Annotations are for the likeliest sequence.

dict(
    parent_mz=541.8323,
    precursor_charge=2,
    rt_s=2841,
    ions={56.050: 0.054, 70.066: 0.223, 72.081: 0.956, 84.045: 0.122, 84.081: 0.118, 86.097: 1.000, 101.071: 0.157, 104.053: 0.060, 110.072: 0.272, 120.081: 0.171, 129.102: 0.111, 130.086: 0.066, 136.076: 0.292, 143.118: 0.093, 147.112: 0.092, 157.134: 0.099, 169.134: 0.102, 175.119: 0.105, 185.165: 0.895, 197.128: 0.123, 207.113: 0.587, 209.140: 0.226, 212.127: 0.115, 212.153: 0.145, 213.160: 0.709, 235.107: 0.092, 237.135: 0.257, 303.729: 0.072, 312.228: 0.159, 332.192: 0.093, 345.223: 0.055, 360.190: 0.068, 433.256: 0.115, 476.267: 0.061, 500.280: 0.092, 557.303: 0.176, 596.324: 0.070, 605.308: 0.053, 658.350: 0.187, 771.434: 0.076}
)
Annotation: y1 +K at 147.112, y4 +GAG at 332.192, y6 +PA at 500.280, y7 +G at 557.303, y8 +T at 658.350, y9 +L at 771.434, b2 +VI at 213.160, b3 +V at 312.228, y1-18 at 129.102, y1-17 at 130.086, a2 at 185.165, Imm-P at 70.066, Imm-V at 72.081, Imm-K-17 at 84.081, Imm-L/I at 86.097
Possible peptides: {"VIVLTGPAGAGK": "confident"}
Elemental formula: C49H87N13O14 | Calculated monoisotopic mass: 1081.6495 Da | Mass error: +0.5 ppm | Matched intensity: 58% | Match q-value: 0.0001 | Neutral mass: 1081.650 Da | Residues whose order the peaks leave open: V1-I2, P7-A8, G9-G11

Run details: Organism(s): Fructobacillus tropaeoli. Experimental condition: strain: CRL 2034; material: cell-free extract; medium: MRSf; time: 24 h growth; extract: size-exclusion chromatography selenium peak fraction, trypsin digest. The proteins were cleaved with trypsin. The mass spectrometer used was Q Exactive HF, with HCD as the fragmentation method.